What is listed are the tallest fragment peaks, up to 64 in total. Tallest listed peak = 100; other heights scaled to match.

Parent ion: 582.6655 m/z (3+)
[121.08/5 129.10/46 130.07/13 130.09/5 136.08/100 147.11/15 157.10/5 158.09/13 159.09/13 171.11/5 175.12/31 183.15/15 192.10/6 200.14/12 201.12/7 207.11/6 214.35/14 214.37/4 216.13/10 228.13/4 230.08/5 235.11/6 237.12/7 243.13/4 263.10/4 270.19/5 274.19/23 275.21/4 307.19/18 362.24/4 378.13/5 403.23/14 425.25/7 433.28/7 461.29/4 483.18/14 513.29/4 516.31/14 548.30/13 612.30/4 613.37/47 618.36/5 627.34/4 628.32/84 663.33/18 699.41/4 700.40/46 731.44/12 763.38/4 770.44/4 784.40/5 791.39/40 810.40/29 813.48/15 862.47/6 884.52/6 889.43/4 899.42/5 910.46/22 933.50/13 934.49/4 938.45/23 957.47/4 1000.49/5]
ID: LGGKLETYAISPIEVR, 0.99
Mods: none | Chemical formula: C79H132N20O24 | Theoretical neutral mass: 1744.9723 Da | Precursor error: +1.3 ppm | Intensity explained: 43% | Source protein: Complement component C3 (DPMN_128616, A0A9D4H4B5) | Organism: Dreissena polymorpha | Neutral mass: 1744.975 Da | Stretches of unproven order: L1-G2, K4-T7
Peak annotations: imm. Y 136.08, y1-NH3 158.09, b2 171.11, y1 175.12, a3 200.14, IS internal 201.12, YA-CO internal 207.11, b3 228.13, YA internal 235.11, LE internal 243.13, y2 274.19, y5 2+ 307.19, y3 403.23, y4 516.31, y5 613.37, b7 699.41, y6 700.40, y7 813.48, b8 862.47, y8 884.52, b9 933.50
Apparently also in the isolation window: RLWGDYFFDDASKK, 3+, precursor 583.28. Ions: y1 147.11, b2 270.19, y2 275.21, y3 362.24, y4 433.28, b5 628.32, y6 663.33, b6 791.39, y7 810.40, b7 938.45, y8 957.47

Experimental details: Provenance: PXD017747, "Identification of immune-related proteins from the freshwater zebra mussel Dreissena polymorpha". Sample: Dreissena polymorpha. Digestion protease: trypsin. The experiment used Q Exactive HF as its mass spectrometer.